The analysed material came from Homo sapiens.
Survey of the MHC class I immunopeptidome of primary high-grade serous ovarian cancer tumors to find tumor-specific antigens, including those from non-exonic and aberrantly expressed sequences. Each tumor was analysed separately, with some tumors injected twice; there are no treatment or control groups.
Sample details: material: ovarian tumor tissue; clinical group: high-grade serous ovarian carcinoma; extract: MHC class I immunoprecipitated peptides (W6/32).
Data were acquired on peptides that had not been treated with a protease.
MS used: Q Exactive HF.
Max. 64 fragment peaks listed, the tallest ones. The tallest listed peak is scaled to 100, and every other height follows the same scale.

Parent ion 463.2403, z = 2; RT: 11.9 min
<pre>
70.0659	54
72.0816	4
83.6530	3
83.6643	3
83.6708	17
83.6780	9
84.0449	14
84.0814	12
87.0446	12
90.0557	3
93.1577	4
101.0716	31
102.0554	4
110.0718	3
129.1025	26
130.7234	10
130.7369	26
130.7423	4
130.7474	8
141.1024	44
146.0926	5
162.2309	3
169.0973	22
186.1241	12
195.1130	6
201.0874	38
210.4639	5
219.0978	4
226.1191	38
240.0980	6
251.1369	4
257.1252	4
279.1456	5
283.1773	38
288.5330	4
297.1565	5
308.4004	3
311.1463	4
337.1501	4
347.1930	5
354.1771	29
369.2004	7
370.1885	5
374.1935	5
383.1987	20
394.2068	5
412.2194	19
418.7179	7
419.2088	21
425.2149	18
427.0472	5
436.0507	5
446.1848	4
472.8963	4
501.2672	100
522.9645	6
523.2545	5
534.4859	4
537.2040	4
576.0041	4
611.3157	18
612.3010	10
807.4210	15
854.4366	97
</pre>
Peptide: APQQPGKEA [99%]
Chemical formula: C39H64N12O14
Monoisotopic mass: 924.4665 Da
Backbone bonds with an ion: 7 of 8
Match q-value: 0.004
From protein: Msx2-interacting protein (SPEN, Q96T58)
Assignments:
| m/z | ion |
|---|---|
| 501.2672 | y_5 |
| 854.4366 | y_8 |
| 70.0659 | Imm-P |
| 141.1024 | a_2 |
| 283.1773 | int(PGK) |
| 226.1191 | int(PQ) |
| 201.0874 | y_2-H2O |
| 101.0716 | Imm-Q |
| 354.1771 | int(PQQ) |
| 169.0973 | b_2 |
| 419.2088 | y_8-NH3²⁺ |
| 412.2194 | int(PGKE) |
| 611.3157 | y_6-H2O |
| 425.2149 | b_4 |
| 84.0449 | Imm-E-H2O |
| 84.0814 | Imm-K-NH3 |
| 186.1241 | int(GK) |
| 612.3010 | y_6-NH3 |
| 418.7179 | b_8²⁺ |
| 347.1930 | y_3 |
| 297.1565 | b_3 |
| 370.1885 | y_7-H2O²⁺ |
| 279.1456 | b_3-H2O |
| 257.1252 | int(QQ) |
| 251.1369 | y_5²⁺ |
| 102.0554 | Imm-E |
| 219.0978 | y_2 |
| 90.0557 | y_1 |